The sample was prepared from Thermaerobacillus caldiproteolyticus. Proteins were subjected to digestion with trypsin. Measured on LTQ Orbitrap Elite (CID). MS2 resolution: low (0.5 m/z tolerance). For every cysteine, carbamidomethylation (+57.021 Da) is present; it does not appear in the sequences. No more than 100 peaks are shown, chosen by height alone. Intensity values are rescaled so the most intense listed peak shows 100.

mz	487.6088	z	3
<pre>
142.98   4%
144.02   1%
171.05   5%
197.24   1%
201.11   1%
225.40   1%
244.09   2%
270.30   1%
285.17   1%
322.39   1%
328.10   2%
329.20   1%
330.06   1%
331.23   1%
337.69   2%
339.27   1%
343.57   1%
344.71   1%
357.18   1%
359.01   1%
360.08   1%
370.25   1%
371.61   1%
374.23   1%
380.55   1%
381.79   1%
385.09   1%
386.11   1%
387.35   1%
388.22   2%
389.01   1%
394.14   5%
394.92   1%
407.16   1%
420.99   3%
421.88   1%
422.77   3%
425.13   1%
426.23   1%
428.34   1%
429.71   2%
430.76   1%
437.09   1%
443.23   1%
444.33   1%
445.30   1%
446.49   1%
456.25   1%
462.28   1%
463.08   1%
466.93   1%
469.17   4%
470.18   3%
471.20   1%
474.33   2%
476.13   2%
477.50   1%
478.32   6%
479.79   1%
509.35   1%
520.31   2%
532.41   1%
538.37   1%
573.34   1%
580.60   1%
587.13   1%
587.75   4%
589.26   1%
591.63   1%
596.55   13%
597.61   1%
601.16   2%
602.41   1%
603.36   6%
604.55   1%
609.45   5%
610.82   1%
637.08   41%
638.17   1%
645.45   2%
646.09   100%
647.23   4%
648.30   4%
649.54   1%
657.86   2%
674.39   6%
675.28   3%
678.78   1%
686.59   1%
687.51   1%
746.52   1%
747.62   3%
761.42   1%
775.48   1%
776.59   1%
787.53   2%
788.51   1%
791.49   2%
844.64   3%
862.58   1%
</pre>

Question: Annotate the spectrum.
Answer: 603.36 y5, 674.39 y6, 337.69 y6^2+, 596.55 y10^2+, 646.09 y11^2+, 171.05 b2, 787.53 b7, 429.71 b8^2+, 637.08 y11-H2O^2+, 604.55 y5 isotope, 675.28 y6 isotope, 788.51 b7 isotope

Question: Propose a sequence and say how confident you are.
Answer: GIVRPYTAEDVIK (0.99)